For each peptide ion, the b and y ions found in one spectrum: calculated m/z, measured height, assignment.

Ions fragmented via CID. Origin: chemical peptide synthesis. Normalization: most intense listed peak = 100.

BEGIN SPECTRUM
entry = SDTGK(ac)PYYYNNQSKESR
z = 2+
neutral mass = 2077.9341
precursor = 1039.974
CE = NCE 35
391.1936 | 2 = y3
477.7138 | 1 = b8²⁺
519.2885 | 1 = y4
531.2409 | 8 = b5
606.3206 | 7 = y5
734.3792 | 4 = y6
774.8575 | 46 = y12²⁺
780.8337 | 2 = b13²⁺
791.3570 | 2 = b7
848.4221 | 8 = y7
859.9103 | 5 = y13²⁺
888.4210 | 4 = y14²⁺
938.9448 | 75 = y15²⁺
954.4203 | 4 = b8
962.4650 | 22 = y8
996.4583 | 6 = y16²⁺
1117.4836 | 5 = b9
1125.5283 | 24 = y9
1231.5266 | 2 = b10
1288.5917 | 21 = y10
1345.5696 | 1 = b11
1451.6550 | 5 = y11
1473.6281 | 2 = b12
1548.7078 | 100 = y12
1817.7977 | 2 = b15
1904.8297 | 1 = b16
END SPECTRUM

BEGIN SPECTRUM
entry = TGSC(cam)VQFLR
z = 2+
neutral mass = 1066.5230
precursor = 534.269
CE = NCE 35
159.0764 | 3 = b2
175.1190 | 19 = y1
246.1084 | 9 = b3
288.2030 | 28 = y2
331.7029 | 2 = y5²⁺
406.1391 | 13 = b4
411.7182 | 13 = y6²⁺
435.2714 | 61 = y3
455.2342 | 84 = y7²⁺
483.7449 | 11 = y8²⁺
505.2075 | 33 = b5
563.3300 | 100 = y4
633.2661 | 15 = b6
662.3984 | 50 = y5
780.3345 | 10 = b7
822.4291 | 40 = y6
893.4186 | 18 = b8
909.4611 | 20 = y7
966.4825 | 4 = y8
END SPECTRUM

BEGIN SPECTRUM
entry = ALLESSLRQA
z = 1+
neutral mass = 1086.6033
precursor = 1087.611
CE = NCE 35
374.2146 | 5 = y3
427.2551 | 9 = b4
487.2987 | 6 = y4
514.2871 | 5 = b5
574.3307 | 4 = y5
601.3192 | 6 = b6
661.3628 | 100 = y6
714.4033 | 2 = b7
790.4053 | 4 = y7
870.5043 | 84 = b8
903.4894 | 3 = y8
998.5629 | 37 = b9
1016.5735 | 84 = y9
END SPECTRUM